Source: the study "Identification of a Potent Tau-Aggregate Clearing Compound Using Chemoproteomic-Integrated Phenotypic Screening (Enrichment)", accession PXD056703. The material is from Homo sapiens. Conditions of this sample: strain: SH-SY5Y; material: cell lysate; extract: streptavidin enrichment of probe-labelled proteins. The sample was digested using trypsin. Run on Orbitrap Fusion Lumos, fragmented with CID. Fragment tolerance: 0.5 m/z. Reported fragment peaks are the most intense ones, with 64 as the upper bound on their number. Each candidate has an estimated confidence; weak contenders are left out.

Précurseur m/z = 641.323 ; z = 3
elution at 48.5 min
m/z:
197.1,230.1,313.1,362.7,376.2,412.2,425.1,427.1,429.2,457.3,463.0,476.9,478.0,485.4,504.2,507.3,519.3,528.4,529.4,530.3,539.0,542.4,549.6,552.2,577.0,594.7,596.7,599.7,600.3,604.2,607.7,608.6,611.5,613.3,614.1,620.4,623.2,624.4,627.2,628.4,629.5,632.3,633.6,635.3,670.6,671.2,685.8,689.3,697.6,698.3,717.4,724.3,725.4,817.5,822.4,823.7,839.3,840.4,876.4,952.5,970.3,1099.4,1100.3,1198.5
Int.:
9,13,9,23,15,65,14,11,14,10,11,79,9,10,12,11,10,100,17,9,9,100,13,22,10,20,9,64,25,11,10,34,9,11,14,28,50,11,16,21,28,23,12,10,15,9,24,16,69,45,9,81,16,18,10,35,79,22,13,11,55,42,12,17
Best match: VAK(tmt)PVVEMDGDEM(ox)TR (very strong, 99%)
Modifications: a TMT 6/10/11-plex tag on K3 and oxidation on M13; Formula: C77[13C]4H137N20[15N]O28S2; Calculated monoisotopic mass: 1920.9488 Da; Intensity explained: 63%; Cleavages seen: 9 of 14; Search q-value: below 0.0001; Species: Homo sapiens; Residues whose order the peaks leave open: P4-V6, E12-R15
Annotated peaks: 362.7 y6^2+ or b5^2+; 412.2 b6^2+; 476.9 b7^2+; 528.4 b3; 529.4 b3 isotope; 542.4 b8^2+; 552.2 y4; 599.7 y10^2+ or b9^2+; 608.6 y14^3+; 628.4 b10^2+; 635.3 precursor-H2O^3+; 685.8 b11^2+; 697.6 y12^2+; 724.3 y6; 725.4 y6 isotope; 823.7 b13^2+ or b6; 839.3 y7; 840.4 y7 isotope; 876.4 y13^2+; 952.5 b7; 970.3 y8; 1099.4 y9; 1100.3 y9 isotope; 1198.5 y10 or b9